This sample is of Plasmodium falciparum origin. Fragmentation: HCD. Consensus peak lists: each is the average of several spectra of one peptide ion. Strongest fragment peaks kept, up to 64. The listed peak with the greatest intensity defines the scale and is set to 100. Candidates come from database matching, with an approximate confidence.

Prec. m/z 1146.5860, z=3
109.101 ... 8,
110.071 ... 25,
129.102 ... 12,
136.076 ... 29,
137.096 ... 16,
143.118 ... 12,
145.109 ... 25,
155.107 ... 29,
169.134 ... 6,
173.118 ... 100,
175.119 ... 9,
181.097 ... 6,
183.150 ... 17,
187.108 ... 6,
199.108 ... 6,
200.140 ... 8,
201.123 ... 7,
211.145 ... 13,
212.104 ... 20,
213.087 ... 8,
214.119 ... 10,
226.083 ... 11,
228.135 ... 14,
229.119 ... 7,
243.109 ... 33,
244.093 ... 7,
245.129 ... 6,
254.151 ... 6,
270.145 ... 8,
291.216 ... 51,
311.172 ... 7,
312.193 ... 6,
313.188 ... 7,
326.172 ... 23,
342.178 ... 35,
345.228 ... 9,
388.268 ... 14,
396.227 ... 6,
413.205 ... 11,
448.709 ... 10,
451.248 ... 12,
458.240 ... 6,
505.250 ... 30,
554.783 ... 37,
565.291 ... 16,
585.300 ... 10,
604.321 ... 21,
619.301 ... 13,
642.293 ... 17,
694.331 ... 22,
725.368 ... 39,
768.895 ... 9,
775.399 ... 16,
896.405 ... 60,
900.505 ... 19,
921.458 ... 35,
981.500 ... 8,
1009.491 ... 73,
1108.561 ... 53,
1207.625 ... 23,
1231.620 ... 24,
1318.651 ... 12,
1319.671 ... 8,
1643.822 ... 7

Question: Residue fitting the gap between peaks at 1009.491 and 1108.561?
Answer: The peaks are 99.070 apart, matching valine (V) with residue mass 99.068.

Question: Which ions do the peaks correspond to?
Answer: 291.216 [y1 +K(+144.10)], 451.248 [y2 +C(+57.02)], 565.291 [y3 +N], 694.331 [y4 +E], 921.458 [y6 +NL], 1231.620 [y9 +PNV], 1318.651 [y10 +S], 1643.822 [y13 +PLD], 619.301 [b4], 896.405 [b6 +YN], 1009.491 [b7 +I], 1108.561 [b8 +V], 1207.625 [b9 +V], 981.500 [a7], 311.172 [internal PNV], 313.188 [internal VVN], 326.172 [internal PLD], 342.178 [internal VNQ], 413.205 [internal PLDS], 136.076 [imm(Y)], 145.109 [tag ion], 1319.671 [y10 13C]

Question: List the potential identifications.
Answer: (+144.10)-NISC(+57.02)YNIVVNQVVFPLDSPNVNLENC(+57.02)K(+144.10), 0.99

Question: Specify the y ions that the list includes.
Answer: y1, y2, y3, y4, y6, y9, y10 and y13.

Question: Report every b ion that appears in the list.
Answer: b4, b6, b7, b8 and b9.